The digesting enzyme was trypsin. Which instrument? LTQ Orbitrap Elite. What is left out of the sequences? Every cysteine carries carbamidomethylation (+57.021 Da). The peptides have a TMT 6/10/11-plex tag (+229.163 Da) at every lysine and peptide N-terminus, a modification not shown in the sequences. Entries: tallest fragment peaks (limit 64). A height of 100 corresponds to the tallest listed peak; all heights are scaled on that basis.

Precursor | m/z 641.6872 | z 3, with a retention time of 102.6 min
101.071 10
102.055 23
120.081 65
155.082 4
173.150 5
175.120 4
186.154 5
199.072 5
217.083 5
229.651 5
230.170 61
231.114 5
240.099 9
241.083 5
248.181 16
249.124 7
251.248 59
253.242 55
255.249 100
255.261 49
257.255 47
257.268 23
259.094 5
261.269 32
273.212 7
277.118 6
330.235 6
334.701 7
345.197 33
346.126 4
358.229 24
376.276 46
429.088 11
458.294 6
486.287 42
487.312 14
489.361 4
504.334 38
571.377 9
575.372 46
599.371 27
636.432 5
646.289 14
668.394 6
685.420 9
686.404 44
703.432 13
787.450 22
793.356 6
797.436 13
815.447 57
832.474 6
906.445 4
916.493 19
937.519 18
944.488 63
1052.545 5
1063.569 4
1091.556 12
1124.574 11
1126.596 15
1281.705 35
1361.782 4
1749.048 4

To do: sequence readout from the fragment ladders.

Precursor (3+) at m/z 641.6872: neutral mass 1922.040 Da.

With water plus a proton (19.018) as the starting point, the y ladder from the C-terminus reads:
y1 376.276: +357.258 = K(+229.16)
y2 504.334: +128.058 = Q
y3 575.372: +71.038 = A
y4 703.432: +128.060 = Q
y5 832.474: +129.042 = E
Last y ion to MH+: 1090.57 = an unread stretch

Stepping through the b ions from the N-terminus, beginning from a proton (1.007):
b1 358.229: +357.222 = Q with the terminal +229.16
b2 486.287: +128.058 = Q
b3 599.371: +113.084 = L/I
b4 686.404: +87.033 = S
b5 815.447: +129.043 = E
b6 944.488: +129.041 = E
b7 1091.556: +147.068 = F

Matched peptide: QQLSEEFEQAQK. Calculated mass: 1922.015 Da. Caveat: nothing in these steps tells L from I.

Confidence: 0.90
Peak annotations:
120.081,imm. F
944.488,b6
230.170,tag ion
815.447,b5
376.276,y1
575.372,y3
686.404,b4
486.287,b2
504.334,y2
599.371,b3
358.229,b1
102.055,imm. E
787.450,a5
916.493,a6
487.312,y2-NH3
703.432,y4
797.436,b5-H2O
1091.556,b7
101.071,imm. Q
571.377,a3
685.420,y4-H2O
249.124,EF-CO internal
277.118,EF internal
832.474,y5
458.294,a2
668.394,b4-H2O
330.235,a1
217.083,SE internal
259.094,EE internal
199.072,SE-H2O internal
241.083,EE-H2O internal
1063.569,a7
346.126,SEE internal